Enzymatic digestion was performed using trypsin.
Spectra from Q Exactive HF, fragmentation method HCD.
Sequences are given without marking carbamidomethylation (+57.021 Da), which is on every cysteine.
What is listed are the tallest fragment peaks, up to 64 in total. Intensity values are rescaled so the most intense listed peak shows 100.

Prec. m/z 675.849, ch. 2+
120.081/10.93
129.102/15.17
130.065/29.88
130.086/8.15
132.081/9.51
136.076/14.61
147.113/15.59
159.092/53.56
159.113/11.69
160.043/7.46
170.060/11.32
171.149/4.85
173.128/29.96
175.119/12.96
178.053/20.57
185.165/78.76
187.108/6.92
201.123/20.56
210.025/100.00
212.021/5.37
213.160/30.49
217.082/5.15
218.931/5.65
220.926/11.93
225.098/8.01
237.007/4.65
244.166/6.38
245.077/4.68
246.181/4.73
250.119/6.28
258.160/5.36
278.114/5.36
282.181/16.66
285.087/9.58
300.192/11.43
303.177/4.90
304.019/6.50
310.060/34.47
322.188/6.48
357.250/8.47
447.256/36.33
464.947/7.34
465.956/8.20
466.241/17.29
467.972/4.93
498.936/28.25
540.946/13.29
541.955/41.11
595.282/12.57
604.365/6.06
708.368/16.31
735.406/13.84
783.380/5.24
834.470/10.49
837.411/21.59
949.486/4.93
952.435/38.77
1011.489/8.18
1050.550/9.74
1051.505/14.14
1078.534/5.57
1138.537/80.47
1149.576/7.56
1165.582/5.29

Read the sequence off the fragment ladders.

The neutral mass calculated from the precursor m/z 675.849 and charge 2+ is 1349.683 Da.

y series, read from the C-terminus, starting from water plus a proton (19.018):
y2 303.177: +284.159 = a mass that would fit Q + R
y3 466.241: +163.064 = Y
y4 595.282: +129.041 = E
y5 708.368: +113.086 = L/I
y6 837.411: +129.043 = E
y7 952.435: +115.024 = D
y8 1051.505: +99.070 = V
y9 1138.537: +87.032 = S
Remaining mass between the last y ion and MH+: 212.15 = a mass that would fit L/I + V

Here is the b series, read from the N-terminus and starting from a proton (1.007):
b2 213.160: +212.153 = a mass that would fit L/I + V
b3 300.192: +87.032 = S

These steps get as far as [212.153 Da]SVDELEY[284.159 Da], leaving the gaps open. Mass does not tell L from I, so L stands for either.

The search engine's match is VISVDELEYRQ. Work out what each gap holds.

VI weighs 212.152, for the gap of 212.153.
RQ weighs 284.160, for the gap of 284.159.
Total: 1349.683 Da calculated, 1349.683 Da from the precursor.

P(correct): 0.99
Peak annotations: Imm-Y = 136.076 | a(2) = 185.165 | b(2) = 213.160 | b(3)-H2O = 282.181 | b(3) = 300.192 | y(2) = 303.177 | y(3) = 466.241 | y(4) = 595.282 | y(5) = 708.368 | y(6) = 837.411 | y(7) = 952.435 | y(8) = 1051.505 | y(9) = 1138.537